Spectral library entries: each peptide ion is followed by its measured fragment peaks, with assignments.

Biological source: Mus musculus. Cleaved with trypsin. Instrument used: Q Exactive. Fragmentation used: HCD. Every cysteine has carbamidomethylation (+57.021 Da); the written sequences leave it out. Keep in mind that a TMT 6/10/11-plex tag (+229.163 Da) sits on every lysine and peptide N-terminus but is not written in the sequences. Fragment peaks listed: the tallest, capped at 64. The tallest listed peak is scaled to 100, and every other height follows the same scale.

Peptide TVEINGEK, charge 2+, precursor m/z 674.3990
100.104; 2
110.072; 9
136.076; 6
146.060; 3
158.118; 4
173.150; 5
175.119; 10
175.156; 6
176.160; 8
186.153; 9
188.160; 10
230.170; 100 <tag ion>
248.181; 6
287.192; 4
301.207; 2
303.223; 11 <a1>
313.208; 2
313.244; 4
315.259; 2
331.218; 25 <b1>
343.255; 2
345.197; 4
376.275; 39 <y1>
393.227; 4
402.291; 7 <a2>
412.277; 4 <b2-H2O>
430.286; 16 <b2>
447.313; 4
463.308; 6
505.318; 6 <y2>
531.336; 6 <a3>
533.761; 2
554.770; 2
559.329; 37 <b3>
562.340; 10 <y3>
563.773; 8
579.312; 5
595.775; 2
643.889; 5
650.351; 5
653.029; 8
653.361; 7
653.699; 5
659.348; 6
665.393; 7 <p-H2O++>
665.885; 11 <p-NH3++>
672.411; 8 <b4>
676.381; 17 <y4>
786.458; 5 <b5>
789.467; 8 <y5>
843.479; 2 <b6>
900.495; 2 <y6-H2O>
901.492; 5
918.509; 10 <y6>
972.519; 6 <b7>
990.530; 4
1017.575; 7 <y7>
1118.624; 4
1172.644; 4
1173.633; 5
1175.642; 5
1189.659; 6
1190.661; 13
1192.670; 13
Certainty: 99%